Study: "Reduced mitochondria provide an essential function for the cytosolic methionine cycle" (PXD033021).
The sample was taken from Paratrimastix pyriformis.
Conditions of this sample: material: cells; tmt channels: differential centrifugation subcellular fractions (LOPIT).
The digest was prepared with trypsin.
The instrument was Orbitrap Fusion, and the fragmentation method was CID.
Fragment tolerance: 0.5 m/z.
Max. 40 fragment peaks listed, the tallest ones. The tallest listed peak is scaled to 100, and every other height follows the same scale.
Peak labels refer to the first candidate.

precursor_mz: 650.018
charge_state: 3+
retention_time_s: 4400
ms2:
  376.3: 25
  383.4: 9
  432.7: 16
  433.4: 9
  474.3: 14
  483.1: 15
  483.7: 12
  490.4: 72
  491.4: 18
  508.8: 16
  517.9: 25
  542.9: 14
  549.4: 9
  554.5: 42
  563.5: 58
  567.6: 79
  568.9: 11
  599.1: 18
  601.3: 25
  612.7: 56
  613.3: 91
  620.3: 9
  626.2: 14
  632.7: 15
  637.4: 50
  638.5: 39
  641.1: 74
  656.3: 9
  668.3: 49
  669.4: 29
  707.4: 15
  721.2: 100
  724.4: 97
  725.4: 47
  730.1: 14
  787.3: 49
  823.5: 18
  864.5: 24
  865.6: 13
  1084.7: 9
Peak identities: 376.3 [y1]; 383.4 [b5²⁺]; 432.7 [b6²⁺]; 474.3 [b7-H2O²⁺]; 490.4 [y2]; 491.4 [y2 iso1]; 542.9 [y7²⁺]; 554.5 [b8-H2O²⁺]; 563.5 [b8²⁺]; 612.7 [b9²⁺]; 620.3 [y3-NH3]; 637.4 [y3]; 641.1 [y9²⁺]; 656.3 [b10²⁺]; 668.3 [b4]; 707.4 [y4-NH3]; 724.4 [y4]; 725.4 [y4 iso1]; 730.1 [b11²⁺]; 787.3 [b12²⁺]; 823.5 [y5]; 864.5 [b6]; 865.6 [b6 iso1]; 1084.7 [y7]
Candidates:
1) (tmt)-AHTEPVTC(cam)VSFNK(tmt) - 99%
PTMs: a TMT 6/10/11-plex tag on the N-terminus, carbamidomethylation on C8 and a TMT 6/10/11-plex tag on K13; Matched intensity: 61%; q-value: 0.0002; Taxon: Paratrimastix pyriformis; Precursor neutral mass: 1947.032 Da; Order taken from the database: A1-E4, T7-C8